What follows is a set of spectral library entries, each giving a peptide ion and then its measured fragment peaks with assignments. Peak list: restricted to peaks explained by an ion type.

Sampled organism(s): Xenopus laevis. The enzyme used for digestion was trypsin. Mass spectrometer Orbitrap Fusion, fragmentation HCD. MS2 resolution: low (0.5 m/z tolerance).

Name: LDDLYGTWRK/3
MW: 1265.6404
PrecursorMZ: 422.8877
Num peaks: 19
129.08 13 y1-H2O
136.05 78 Imm-Y
159.13 12 Imm-W
201.09 64 a2
229.10 15 b2
303.12 9 y2
324.34 10 y5++
344.08 26 b3
405.76 24 y6++
462.34 15 y7++
489.23 18 y3
577.42 9 y9++
590.31 13 y4
630.33 15 y5-NH3
647.31 100 y5
648.32 49 y5 M+1
792.40 7 y6-H2O
793.34 10 y6-NH3
810.36 54 y6
P(correct): 99%

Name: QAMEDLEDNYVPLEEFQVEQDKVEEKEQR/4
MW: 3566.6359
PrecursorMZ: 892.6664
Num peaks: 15
136.05 34 Imm-Y
175.13 6 y1
183.17 6 b2-NH3
688.21 5 b6
709.35 8 y11++
754.29 24 y18+++
758.93 5 y12++
818.35 9 y6
896.80 8 y14++
932.36 9 b8
1025.53 17 y16++
1046.36 15 b9
1047.37 8 b9 M+1
1130.66 100 y18++
1180.51 9 y19++
P(correct): 99%

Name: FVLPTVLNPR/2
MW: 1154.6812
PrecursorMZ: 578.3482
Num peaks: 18
219.11 50 a2
247.06 53 b2
272.09 5 y2
360.20 3 b3
386.23 4 y3
398.87 49 y7++
455.33 6 y8++
499.24 14 y4
500.16 5 y4 M+1
598.21 16 y5
599.28 7 y5 M+1
699.35 23 y6
700.34 10 y6 M+1
778.32 3 y7-H2O
796.39 100 y7
797.39 54 y7 M+1
909.48 18 y8
910.41 13 y8 M+1
P(correct): 99%